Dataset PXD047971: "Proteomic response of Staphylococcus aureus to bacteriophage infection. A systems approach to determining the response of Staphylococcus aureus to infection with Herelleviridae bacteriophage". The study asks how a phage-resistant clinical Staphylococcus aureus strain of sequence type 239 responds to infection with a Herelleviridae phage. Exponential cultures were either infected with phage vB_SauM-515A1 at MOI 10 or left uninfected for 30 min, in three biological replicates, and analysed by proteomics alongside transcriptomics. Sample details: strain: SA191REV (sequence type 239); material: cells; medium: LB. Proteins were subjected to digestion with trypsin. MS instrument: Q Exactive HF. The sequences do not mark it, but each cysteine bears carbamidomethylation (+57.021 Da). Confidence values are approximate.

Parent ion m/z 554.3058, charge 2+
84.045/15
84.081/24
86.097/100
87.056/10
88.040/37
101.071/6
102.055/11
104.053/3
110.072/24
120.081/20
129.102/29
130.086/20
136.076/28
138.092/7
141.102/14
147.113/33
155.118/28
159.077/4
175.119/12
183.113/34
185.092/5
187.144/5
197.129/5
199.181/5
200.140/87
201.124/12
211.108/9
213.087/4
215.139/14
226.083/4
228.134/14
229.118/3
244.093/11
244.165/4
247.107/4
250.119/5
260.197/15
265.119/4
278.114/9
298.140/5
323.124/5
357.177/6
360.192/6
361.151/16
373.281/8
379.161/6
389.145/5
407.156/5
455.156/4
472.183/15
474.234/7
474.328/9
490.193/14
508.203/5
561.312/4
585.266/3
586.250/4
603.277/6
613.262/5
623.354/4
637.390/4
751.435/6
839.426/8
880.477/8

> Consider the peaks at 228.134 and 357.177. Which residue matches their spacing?
Spacing 129.043 -> glutamate (E), residue mass 129.043.

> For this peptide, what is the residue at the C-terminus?
Lysine, symbol K.

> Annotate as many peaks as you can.
y1: 147.113
y2: 260.197
y3: 373.281
y4: 474.328
y5: 637.390
y6: 751.435
y7: 880.477
b2: 228.134
b3: 357.177
y1-H2O: 129.102
y1-NH3: 130.086
b2-NH3: 211.108
a1: 87.056
a2: 200.140
internal-TL-CO: 187.144
internal-TL-H2O: 197.129
internal-TL: 215.139
internal-EN-H2O: 226.083
internal-EN: 244.093
internal-YT-H2O: 247.107
internal-NY-CO: 250.119
internal-YT: 265.119
internal-NY: 278.114
internal-NYT-H2O: 361.151
internal-NYT: 379.161
internal-ENY-H2O: 389.145
internal-ENY: 407.156
internal-ENYT: 508.203
imm. E-H2O: 84.045
imm. K-NH3: 84.081
imm. L/I: 86.097
imm. E: 102.055
imm. Y: 136.076

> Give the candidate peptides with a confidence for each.
NLENYTLIK
Chance of being right: 99%

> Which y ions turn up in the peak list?
y1, y2, y3, y4, y5, y6 and y7.

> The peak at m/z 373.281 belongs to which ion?
At m/z 373.281: y3, corresponding to the last 3 residues (LIK), charge 1+.